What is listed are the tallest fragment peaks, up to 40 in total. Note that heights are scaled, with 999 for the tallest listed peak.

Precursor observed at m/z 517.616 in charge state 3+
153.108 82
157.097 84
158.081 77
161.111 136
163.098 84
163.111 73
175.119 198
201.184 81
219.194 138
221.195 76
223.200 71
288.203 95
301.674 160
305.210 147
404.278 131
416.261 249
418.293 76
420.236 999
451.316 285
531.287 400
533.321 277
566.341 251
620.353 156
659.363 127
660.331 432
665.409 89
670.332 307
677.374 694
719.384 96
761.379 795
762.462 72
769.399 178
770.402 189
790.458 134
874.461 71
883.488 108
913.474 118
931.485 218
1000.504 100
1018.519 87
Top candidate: (itraq8)-DISGLTEDQLR (secure)
PTMs: an iTRAQ 8-plex tag on the N-terminus; Molecular formula: C58[13C]7H111N18[15N]O24; Calculated monoisotopic mass: 1549.8255 Da; Bonds covered: 10 of 10; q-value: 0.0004; Source protein: Uncharacterized protein (PHATRDRAFT_45590, B7FY70); Protein positions: 694-704; Neutral mass: 1549.826 Da
Assignments: y1 (175.119), y2 (288.203), whole tag (305.210), y3 (416.261), b1 (420.236), y4 (531.287), b2 (533.321), b3 (620.353), b4-H2O (659.363), y5 (660.331), b4 (677.374), y6 (761.379), a5 (762.462), b5 (790.458), y7 (874.461), y8-H2O (913.474), y8 (931.485), y9-H2O (1000.504), y9 (1018.519)

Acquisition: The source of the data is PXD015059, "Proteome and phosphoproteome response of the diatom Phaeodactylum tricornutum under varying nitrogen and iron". The biological material was derived from Phaeodactylum tricornutum. The sample: material: cells. The sample was digested using trypsin. The peptides were measured on LTQ Orbitrap Velos.